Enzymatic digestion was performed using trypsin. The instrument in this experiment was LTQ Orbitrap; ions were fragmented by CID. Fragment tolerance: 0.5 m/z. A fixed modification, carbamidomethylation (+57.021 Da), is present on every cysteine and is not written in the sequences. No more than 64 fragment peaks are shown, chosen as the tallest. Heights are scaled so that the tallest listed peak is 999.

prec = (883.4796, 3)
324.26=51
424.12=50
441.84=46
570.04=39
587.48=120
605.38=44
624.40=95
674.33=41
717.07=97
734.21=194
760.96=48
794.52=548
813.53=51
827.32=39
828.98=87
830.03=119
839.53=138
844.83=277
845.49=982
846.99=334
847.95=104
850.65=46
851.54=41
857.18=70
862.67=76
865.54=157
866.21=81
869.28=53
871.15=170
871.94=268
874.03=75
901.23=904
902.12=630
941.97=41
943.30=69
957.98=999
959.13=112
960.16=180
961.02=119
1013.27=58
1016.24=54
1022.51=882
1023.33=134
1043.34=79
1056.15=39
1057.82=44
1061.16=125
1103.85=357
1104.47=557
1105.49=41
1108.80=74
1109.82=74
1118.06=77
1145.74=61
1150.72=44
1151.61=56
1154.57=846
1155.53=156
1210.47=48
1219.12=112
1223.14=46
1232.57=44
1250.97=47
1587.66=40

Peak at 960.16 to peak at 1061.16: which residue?
gap=101.00; residue=threonine (T); residue mass=101.05

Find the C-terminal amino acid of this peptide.
It is lysine (K).

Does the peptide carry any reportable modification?
No reportable modification.

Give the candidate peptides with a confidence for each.
NPETYEIITPQLVGVEHNSLPLGK
Match confidence: 0.99

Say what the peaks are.
mz,ion
441.84,b4+
717.07,b6-NH3+
734.21,b6+
794.52,y15++
828.98,b7-H2O+
830.03,b7-NH3+
839.53,y23-H2O+++ or y23-NH3+++
844.83,y16++
846.99,b7+
847.95,b7+ isotope
901.23,y17++
943.30,b8-NH3+
957.98,y18++
960.16,b8+
1013.27,y19-H2O++
1022.51,y19++
1043.34,b9-H2O+
1061.16,b9+
1104.47,y20++
1108.80,b20-H2O++
1118.06,b20++
1154.57,y21++
1219.12,y22++
1223.14,b22++
1587.66,y15+

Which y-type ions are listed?
y15, y16, y17, y18, y19, y20, y21 and y22.

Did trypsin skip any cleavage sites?
The peptide contains none.

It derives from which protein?
2-isopropylmalate synthase (leuA, A0A2T5IAV5), residues 309 to 332.